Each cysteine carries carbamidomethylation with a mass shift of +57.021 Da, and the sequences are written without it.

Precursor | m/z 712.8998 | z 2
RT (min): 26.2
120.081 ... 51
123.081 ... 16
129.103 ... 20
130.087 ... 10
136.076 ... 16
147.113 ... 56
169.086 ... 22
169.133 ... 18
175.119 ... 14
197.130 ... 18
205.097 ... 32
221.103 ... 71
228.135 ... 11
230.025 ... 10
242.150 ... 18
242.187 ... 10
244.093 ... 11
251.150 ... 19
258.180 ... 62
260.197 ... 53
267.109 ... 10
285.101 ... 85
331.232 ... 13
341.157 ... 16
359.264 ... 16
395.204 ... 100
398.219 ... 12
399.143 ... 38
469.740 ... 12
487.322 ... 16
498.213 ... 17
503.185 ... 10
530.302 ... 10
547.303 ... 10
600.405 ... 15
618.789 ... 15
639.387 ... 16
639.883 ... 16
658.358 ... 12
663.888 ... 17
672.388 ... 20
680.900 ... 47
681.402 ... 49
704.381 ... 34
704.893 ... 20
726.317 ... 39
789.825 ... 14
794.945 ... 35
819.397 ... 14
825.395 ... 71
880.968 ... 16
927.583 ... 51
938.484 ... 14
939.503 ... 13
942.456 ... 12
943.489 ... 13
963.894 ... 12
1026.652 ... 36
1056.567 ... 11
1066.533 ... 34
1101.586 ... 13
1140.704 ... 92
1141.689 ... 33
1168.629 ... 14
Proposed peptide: M[Oxidation]HNVDIVLQVLK
How sure: 0.99
Modifications: oxidation on M1 | Chemical formula: C63H109N17O18S | Monoisotopic mass: 1423.7857 Da | Precursor error: -0.5 ppm | Explained intensity: 56% | Backbone bonds with an ion: 10 of 11 | Protein: Abnormal spindle-like microcephaly-associated protein (ASPM, Q8IZT6) | Protein's organism: Homo sapiens | Order taken from the database: D5-I6
Fragment assignments:
120.081 ... 51 unknown
123.081 ... 16 unknown
129.103 ... 20 y1-H2O
130.087 ... 10 y1-NH3
136.076 ... 16 unknown
147.113 ... 56 y1
169.086 ... 22 unknown
169.133 ... 18 unknown
175.119 ... 14 unknown
197.130 ... 18 unknown
205.097 ... 32 unknown
221.103 ... 71 b2-CH4SO
228.135 ... 11 internal QV
230.025 ... 10 unknown
242.150 ... 18 internal LQ
242.187 ... 10 y2-H2O
244.093 ... 11 unknown
251.150 ... 19 unknown
258.180 ... 62 unknown
260.197 ... 53 y2
267.109 ... 10 unknown
285.101 ... 85 b2
331.232 ... 13 unknown
341.157 ... 16 unknown
359.264 ... 16 y3
395.204 ... 100 unknown
398.219 ... 12 unknown
399.143 ... 38 b3
469.740 ... 12 b8²⁺
487.322 ... 16 y4
498.213 ... 17 b4
503.185 ... 10 unknown
530.302 ... 10 unknown
547.303 ... 10 unknown
600.405 ... 15 y5
618.789 ... 15 unknown
639.387 ... 16 y11²⁺
639.883 ... 16 y11²⁺ iso1
658.358 ... 12 unknown
663.888 ... 17 unknown
672.388 ... 20 unknown
680.900 ... 47 precursor-CH4SO²⁺
681.402 ... 49 precursor-CH4SO²⁺ iso1
704.381 ... 34 precursor-NH3²⁺
704.893 ... 20 unknown
726.317 ... 39 b6
789.825 ... 14 unknown
794.945 ... 35 unknown
819.397 ... 14 unknown
825.395 ... 71 b7
880.968 ... 16 unknown
927.583 ... 51 y8
938.484 ... 14 b8
939.503 ... 13 unknown
942.456 ... 12 unknown
943.489 ... 13 unknown
963.894 ... 12 unknown
1026.652 ... 36 y9
1056.567 ... 11 unknown
1066.533 ... 34 b9
1101.586 ... 13 unknown
1140.704 ... 92 y10
1141.689 ... 33 unknown
1168.629 ... 14 unknown

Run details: The sample originates from Homo sapiens. Conditions of this sample: run type: fraction series; strain: HEK293; material: cells; fraction: 14. Proteins were proteolysed with trypsin. The spectra were recorded with HCD fragmentation.